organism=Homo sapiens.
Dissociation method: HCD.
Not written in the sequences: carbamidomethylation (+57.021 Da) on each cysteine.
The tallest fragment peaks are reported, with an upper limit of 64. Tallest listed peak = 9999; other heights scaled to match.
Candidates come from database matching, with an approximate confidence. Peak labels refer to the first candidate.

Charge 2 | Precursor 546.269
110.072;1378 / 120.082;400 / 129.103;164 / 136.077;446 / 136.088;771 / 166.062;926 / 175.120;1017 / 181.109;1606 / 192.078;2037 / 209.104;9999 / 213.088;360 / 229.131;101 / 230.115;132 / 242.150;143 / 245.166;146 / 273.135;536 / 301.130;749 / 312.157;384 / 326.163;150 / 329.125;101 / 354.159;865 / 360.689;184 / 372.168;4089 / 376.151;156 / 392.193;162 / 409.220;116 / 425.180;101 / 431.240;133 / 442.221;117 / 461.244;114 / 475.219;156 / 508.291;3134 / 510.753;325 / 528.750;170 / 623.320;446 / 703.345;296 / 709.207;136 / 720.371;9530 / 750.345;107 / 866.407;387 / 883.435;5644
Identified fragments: 175.120 (y1 +R); 409.220 (y3 +YA); 508.291 (y4 +V); 623.320 (y5 +D); 720.371 (y6 +P); 360.689 (y6^2); 883.435 (y7 +Y); 442.221 (y7^2); 510.753 (y8^2 +H); 209.104 (b2 +AH); 372.168 (b3 +Y); 229.131 (y2-NH3); 392.193 (y3-NH3); 703.345 (y6-NH3); 866.407 (y7-NH3); 354.159 (b3-H2O); 181.109 (a2); 213.088 (internal PD); 273.135 (internal HY-CO); 301.130 (internal HY); 312.157 (internal PDV); 376.151 (internal YPD); 475.219 (internal YPDV); 110.072 (imm. H); 136.077 (imm. Y)
Leading candidate: AHYPDVYAR
Confidence: 99%
Other possibilities: -
Modifications: none
Molecular formula: C50H70N14O14
Order taken from the database: Y7-A8